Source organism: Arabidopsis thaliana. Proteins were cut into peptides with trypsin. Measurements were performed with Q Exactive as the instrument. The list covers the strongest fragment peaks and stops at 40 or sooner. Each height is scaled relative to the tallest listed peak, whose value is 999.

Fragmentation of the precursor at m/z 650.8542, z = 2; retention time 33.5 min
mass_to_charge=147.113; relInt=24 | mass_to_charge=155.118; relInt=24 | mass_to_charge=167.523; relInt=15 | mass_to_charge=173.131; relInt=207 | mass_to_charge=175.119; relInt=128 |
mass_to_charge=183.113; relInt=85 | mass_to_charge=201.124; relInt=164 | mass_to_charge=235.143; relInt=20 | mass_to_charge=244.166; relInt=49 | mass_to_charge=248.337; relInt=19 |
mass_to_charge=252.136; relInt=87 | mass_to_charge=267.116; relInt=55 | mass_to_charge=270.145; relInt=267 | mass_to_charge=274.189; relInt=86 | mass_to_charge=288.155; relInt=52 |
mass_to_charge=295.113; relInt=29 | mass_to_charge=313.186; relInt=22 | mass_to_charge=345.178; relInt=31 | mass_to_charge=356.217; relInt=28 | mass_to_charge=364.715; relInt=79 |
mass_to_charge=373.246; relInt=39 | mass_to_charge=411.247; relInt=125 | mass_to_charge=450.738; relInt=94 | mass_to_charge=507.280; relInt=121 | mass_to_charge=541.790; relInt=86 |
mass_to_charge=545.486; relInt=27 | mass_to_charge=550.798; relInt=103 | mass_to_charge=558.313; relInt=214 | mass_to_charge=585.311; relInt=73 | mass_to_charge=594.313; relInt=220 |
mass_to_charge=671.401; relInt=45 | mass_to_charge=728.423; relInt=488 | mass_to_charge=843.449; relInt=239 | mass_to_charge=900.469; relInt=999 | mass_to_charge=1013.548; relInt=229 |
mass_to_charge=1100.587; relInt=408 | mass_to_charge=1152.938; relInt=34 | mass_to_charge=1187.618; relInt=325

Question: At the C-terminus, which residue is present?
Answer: Arginine, i.e. R.

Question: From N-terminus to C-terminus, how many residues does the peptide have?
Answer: The peptide has 12 residues.

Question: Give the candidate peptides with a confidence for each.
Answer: ISSLGN[+0.9840]GLFHVR
Match confidence: 99%

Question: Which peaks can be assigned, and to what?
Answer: y1 (175.119); y2 (274.189); y3 (411.247); y4 (558.313); y5 (671.401); y6 (728.423); y6^2+ (364.715); y7 (843.449); y8 (900.469); y8^2+ (450.738); y9 (1013.548); y9^2+ (507.280); y10 (1100.587); y10^2+ (550.798); y11 (1187.618); y11^2+ (594.313); b2 (201.124); b3 (288.155); y10-18^2+ (541.790); y11-18^2+ (585.311); b2-18 (183.113); b3-18 (270.145); a2 (173.131); int(SSLG) (345.178)

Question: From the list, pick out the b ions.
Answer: b2 and b3.

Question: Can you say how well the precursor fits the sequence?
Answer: The error is +0.2 ppm relative to the theoretical m/z of 650.8540.